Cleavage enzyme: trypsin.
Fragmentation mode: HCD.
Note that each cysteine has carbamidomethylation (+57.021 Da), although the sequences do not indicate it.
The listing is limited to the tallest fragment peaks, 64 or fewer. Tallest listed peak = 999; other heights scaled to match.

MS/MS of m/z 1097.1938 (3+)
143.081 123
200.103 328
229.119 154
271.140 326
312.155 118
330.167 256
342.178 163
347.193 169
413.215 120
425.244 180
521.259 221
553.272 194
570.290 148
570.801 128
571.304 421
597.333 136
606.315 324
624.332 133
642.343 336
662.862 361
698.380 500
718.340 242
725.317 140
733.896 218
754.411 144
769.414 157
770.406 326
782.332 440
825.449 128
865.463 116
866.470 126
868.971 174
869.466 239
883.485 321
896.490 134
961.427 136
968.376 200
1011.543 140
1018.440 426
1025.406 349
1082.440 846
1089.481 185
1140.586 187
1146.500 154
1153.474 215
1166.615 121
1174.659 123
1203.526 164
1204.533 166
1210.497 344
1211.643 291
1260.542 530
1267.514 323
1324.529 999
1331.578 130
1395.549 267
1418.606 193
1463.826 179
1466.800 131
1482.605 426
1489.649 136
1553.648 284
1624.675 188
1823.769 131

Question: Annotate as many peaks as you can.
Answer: 143.081 is int AA | 200.103 is int QA | 229.119 is b2+ | 271.140 is int AAQ | 312.155 is b3-H2O+ | 330.167 is b3+ | 342.178 is int AAAQ | 347.193 is y3+ | 425.244 is b4-H2O+ | 521.259 is y5+ | 571.304 is b5+ | 624.332 is b6-H2O+ | 642.343 is b6+ | 725.317 is y7+ | 770.406 is b7+ | 782.332 is y8+ | 865.463 is b8-H2O+ | 866.470 is b8-NH3+ | 883.485 is b8+ | 1011.543 is b9+ | 1018.440 is y12-CH4SO+ | 1025.406 is y11+ | 1082.440 is y12+ | 1089.481 is y13-CH4SO+ | 1140.586 is b10+ | 1146.500 is y14-CH4SO+ | 1153.474 is y13+ | 1203.526 is y15-CH4SO+ | 1204.533 is y15-CH4SO+ 13C | 1210.497 is y14+ | 1211.643 is b11+ | 1260.542 is y16-CH4SO+ | 1267.514 is y15+ | 1324.529 is y16+ | 1331.578 is y17-CH4SO+ | 1418.606 is y18-CH4SO+ | 1466.800 is b14+ | 1482.605 is y18+ | 1489.649 is y19-CH4SO+ | 1553.648 is y19+ | 1624.675 is y20+ | 1823.769 is y22+

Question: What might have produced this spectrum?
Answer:
1) VETLQAQLQEALAAAQAASAGGGAGGGEGGM[Oxidation]SSAEK - high